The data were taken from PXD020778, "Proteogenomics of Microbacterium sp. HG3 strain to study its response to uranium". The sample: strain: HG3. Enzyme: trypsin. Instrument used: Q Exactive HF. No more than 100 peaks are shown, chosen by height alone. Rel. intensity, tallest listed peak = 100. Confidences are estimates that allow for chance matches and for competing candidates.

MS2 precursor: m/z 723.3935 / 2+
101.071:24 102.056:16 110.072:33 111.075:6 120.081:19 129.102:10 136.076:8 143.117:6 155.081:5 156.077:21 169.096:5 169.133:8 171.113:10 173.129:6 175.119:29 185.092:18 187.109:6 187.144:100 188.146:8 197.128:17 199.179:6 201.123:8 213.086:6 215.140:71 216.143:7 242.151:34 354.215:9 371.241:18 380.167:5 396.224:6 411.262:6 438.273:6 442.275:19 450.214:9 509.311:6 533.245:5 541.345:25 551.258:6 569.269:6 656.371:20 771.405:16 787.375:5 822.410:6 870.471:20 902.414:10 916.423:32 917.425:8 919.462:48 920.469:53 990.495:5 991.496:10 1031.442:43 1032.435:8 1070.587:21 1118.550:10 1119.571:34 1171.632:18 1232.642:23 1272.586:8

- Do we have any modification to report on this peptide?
  None.

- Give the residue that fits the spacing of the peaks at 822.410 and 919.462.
  The residue mass of proline (P) is 97.053, which matches the gap of 97.052.

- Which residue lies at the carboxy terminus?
  Histidine, written H.

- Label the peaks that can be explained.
  187.14 is a(2) | 215.14 is b(2) | 920.47 is y(8) isotope | 919.46 is y(8) | 242.15 is internal LGA | 110.07 is H immonium | 156.08 is y(1) | 197.13 is b(2)-H2O | 102.06 is E immonium | 1118.55 is y(11) | 188.15 is a(2) isotope | 216.14 is b(2) isotope | 822.41 is y(7) | 509.31 is b(6)-H2O | 111.08 is H immonium isotope | 438.27 is b(5)-H2O | 411.26 is internal PSLL | 990.50 is y(9) | 380.17 is y(3)

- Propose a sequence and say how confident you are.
  TLLGAAPSLLESHH (confidence 0.99)

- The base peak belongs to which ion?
  mz=187.144; ion=a(2); description=the first 2 residues (TL), charge 1+, minus CO

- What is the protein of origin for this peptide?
  ABC transporter ATP-binding protein (MLI01_02770, A0A4Y4B3W7, Microbacterium maritypicum), residues 253 to 266.

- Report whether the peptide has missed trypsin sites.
  No.